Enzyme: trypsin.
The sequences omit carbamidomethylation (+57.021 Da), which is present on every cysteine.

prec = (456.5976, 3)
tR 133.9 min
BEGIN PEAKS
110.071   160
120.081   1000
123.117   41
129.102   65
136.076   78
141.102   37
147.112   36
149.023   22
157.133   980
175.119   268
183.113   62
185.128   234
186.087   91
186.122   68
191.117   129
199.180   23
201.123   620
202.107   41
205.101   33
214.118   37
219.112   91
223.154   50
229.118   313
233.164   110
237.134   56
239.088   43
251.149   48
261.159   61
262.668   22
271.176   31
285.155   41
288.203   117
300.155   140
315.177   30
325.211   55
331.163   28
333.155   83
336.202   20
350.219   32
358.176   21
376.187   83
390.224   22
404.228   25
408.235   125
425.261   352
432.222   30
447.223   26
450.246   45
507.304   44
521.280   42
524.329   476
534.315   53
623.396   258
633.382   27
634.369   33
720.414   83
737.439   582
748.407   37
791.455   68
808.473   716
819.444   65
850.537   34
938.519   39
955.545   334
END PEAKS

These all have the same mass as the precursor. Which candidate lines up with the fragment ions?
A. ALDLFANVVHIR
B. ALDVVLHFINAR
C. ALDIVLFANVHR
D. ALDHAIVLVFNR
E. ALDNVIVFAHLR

A = ALDLFANVVHIR.

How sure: confident
Identified fragments: 120.081 -> F immonium | 157.133 -> a(2) | 808.473 -> y(7) | 201.123 -> int. LD-CO | 737.439 -> y(6) | 524.329 -> y(4) | 425.261 -> y(3) | 955.545 -> y(8) | 229.118 -> int. LD | 175.119 -> y(1) | 623.396 -> y(5) | 185.128 -> b(2) | 110.071 -> H immonium | 300.155 -> b(3) | 191.117 -> int. FA-CO | 408.235 -> y(3)-NH3 | 288.203 -> y(2) | 233.164 -> int. LF-CO | 186.087 -> int. AN | 219.112 -> int. FA | 376.187 -> int. DLF | 333.155 -> int. FAN | 720.414 -> y(6)-NH3 | 186.122 -> int. NV-CO | 791.455 -> y(7)-NH3 | 261.159 -> int. LF | 237.134 -> int. VH | 223.154 -> int. HI-CO | 251.149 -> int. HI | 450.246 -> int. NVVH | 507.304 -> y(4)-NH3 | 285.155 -> int. ANV | 938.519 -> y(8)-NH3 | 214.118 -> int. NV | 350.219 -> int. VHI | 271.176 -> y(2)-NH3 | 432.222 -> int. FANV | 447.223 -> int. DLFA | 262.668 -> y(4) 2+ | 336.202 -> int. VVH